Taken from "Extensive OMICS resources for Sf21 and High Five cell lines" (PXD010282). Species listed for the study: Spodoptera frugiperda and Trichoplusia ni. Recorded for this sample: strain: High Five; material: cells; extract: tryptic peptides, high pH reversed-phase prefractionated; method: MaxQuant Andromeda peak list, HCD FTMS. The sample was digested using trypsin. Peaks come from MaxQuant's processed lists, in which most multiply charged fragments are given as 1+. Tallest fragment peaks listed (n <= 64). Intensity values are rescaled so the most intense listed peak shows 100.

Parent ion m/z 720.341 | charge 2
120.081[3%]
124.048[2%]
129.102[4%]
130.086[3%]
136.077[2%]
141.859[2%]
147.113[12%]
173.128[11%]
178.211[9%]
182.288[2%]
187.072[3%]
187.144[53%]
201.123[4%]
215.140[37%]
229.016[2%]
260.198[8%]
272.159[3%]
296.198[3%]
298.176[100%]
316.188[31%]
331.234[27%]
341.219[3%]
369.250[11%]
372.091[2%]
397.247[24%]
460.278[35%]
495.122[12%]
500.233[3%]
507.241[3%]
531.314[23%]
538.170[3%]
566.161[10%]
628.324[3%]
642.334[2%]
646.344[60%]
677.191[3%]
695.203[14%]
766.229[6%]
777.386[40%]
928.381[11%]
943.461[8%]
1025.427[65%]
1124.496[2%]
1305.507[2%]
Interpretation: TLTVPC[Trioxidation]MDAEALK
Confidence: fairly high
Elemental formula: C59H102N14O23S2
Calculated monoisotopic mass: 1438.6684 Da
Matched intensity: 89%
Backbone bonds with an ion: 11 of 12
Measured neutral mass: 1438.667 Da
Stretches of unproven order: T1-L2
Fragment matches: 129.102 = y1-H2O | 130.086 = y1-NH3 | 147.113 = y1 | 173.128 = int. TV-CO | 187.072 = int. DA | 187.144 = a2 | 201.123 = int. TV | 215.140 = b2 | 260.198 = y2 | 298.176 = b3-H2O | 316.188 = b3 | 331.234 = y3 | 397.247 = b4-H2O | 460.278 = y4 | 495.122 = int. PC[Trioxidation]MD | 531.314 = y5 | 566.161 = int. PC[Trioxidation]MDA | 628.324 = y6-H2O | 646.344 = y6 | 695.203 = int. PC[Trioxidation]MDAE | 777.386 = y7 | 928.381 = y8 | 1025.427 = y9 | 1124.496 = y10